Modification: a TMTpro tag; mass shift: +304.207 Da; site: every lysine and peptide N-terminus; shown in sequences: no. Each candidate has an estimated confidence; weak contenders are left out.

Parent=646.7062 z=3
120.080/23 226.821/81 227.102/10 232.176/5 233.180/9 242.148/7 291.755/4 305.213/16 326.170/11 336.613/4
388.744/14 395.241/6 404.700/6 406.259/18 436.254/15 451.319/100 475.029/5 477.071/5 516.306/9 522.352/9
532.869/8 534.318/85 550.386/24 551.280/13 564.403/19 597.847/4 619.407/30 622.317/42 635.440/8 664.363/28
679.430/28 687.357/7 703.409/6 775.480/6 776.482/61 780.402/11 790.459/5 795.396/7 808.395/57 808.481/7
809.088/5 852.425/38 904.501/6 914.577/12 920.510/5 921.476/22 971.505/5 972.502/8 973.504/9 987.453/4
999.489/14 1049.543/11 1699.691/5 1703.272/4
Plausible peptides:
* MDAWLQLPEVK, 99%
Monoisotopic mass: 1937.0942 Da | Share of listed intensity explained: 46% | Cleavages seen: 10 of 10 | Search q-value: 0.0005 | From protein: Putative adenylate cyclase (cyaA10, Q6MJU7) | Location: 401-411 | Species: Bdellovibrio bacteriovorus | Residues the ladder does not order: none
What each peak is: {"y1": 451.319, "y2": 550.386, "y3": 679.430, "y4": 776.482, "y4²⁺": 388.744, "b1": 436.254, "b2": 551.280, "b3": 622.317, "b4": 808.395, "b5": 921.476, "b6": 1049.543, "a4": 780.402, "internal-PE": 227.102, "internal-LQ": 242.148, "internal-PEV": 326.170, "tag ion": 305.213}

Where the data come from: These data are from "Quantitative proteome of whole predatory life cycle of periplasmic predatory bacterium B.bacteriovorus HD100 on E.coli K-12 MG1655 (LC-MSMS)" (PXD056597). This sample is of Bdellovibrio bacteriovorus HD100 origin. The sample: strain: HD100 and K-12 MG1655; material: cell pellet; genotype: wild type; medium: Ca/HEPES buffer. The peptides result from digestion with trypsin. Spectra from Orbitrap Fusion Lumos.